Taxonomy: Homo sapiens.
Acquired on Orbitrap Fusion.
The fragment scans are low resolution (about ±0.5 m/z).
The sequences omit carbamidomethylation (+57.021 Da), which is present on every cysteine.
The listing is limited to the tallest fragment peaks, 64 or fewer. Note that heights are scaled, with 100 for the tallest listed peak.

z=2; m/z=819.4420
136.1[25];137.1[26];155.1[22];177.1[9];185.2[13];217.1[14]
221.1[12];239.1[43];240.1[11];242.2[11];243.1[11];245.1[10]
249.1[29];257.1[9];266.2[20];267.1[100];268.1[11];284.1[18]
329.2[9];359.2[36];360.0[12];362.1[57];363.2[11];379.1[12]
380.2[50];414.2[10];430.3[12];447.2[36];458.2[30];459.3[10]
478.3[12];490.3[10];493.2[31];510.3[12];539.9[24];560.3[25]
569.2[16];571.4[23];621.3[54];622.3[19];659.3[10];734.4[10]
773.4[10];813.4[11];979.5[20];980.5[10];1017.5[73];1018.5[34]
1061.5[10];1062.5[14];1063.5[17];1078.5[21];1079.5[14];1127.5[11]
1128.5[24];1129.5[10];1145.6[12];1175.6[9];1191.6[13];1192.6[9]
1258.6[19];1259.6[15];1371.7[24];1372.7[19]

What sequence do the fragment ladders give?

The precursor at m/z 819.4420 with charge 2+ has a neutral mass of 1636.869 Da.

y series, read from the C-terminus, beginning at water plus a proton (19.018):
y(n) 155.1: +136.1 = a stretch of undetermined residues
y(n) 284.1: +129.0 = E
y(n) 447.2: +163.1 = Y
y(n) 560.3: +113.1 = L/I
y(n) 659.3: +99.0 = V
y(n) 773.4: +114.1 = N
y(n) 1017.5: +244.1 = perhaps D + E, or F + P, or L/I + M, or M(+15.99) + P (order unknown)
y(n) 1145.6: +128.1 = K/Q
y(n) 1258.6: +113.0 = L/I
y(n) 1371.7: +113.1 = L/I
The whole peptide (MH+) lies 266.2 above the last y ion, matching perhaps E + H (order unknown)

b ladder, read from the N-terminal end, beginning with a proton (1.007):
b2 267.1: +266.1 = perhaps E + H (order unknown)
b3 380.2: +113.1 = L/I
b4 493.2: +113.0 = L/I
b5 621.3: +128.1 = K/Q
b(n) 979.5: +358.2 = a stretch of undetermined residues
b(n) 1078.5: +99.0 = V
b(n) 1191.6: +113.1 = L/I
MH+ less water exceeds the last b ion by 428.3, corresponding to a stretch of undetermined residues

Sequence with mass gaps: {266.1}LL(K/Q){244.1}NVLYE{136.1}. L is written for L/I.

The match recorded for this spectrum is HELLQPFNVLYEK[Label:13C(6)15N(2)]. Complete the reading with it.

HE weighs 266.102, for the gap of 266.1.
PF weighs 244.121, for the gap of 244.1.
K[Label:13C(6)15N(2)] weighs 136.109, for the gap of 136.1.
Its calculated mass is 1636.870 Da, and the precursor gives 1636.869.

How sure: 99%
Peaks accounted for:
  136.1 Y immonium
  137.1 y1-H2O
  155.1 y1
  239.1 a2
  249.1 b2-H2O
  266.2 y2-H2O
  267.1 b2
  284.1 y2
  362.1 b3-H2O
  363.2 b3-H2O isotope
  380.2 b3
  430.3 y3-NH3
  447.2 y3
  490.3 b8++
  493.2 b4
  539.9 b9++
  560.3 y4
  621.3 b5
  622.3 b5 isotope
  659.3 y5
  773.4 y6
  979.5 b8
  980.5 b8 isotope
  1017.5 y8
  1018.5 y8 isotope
  1061.5 b9-NH3
  1078.5 b9
  1079.5 b9 isotope
  1128.5 y9-NH3
  1129.5 y9-NH3 isotope
  1145.6 y9
  1191.6 b10
  1192.6 b10 isotope
  1258.6 y10
  1259.6 y10 isotope
  1371.7 y11
  1372.7 y11 isotope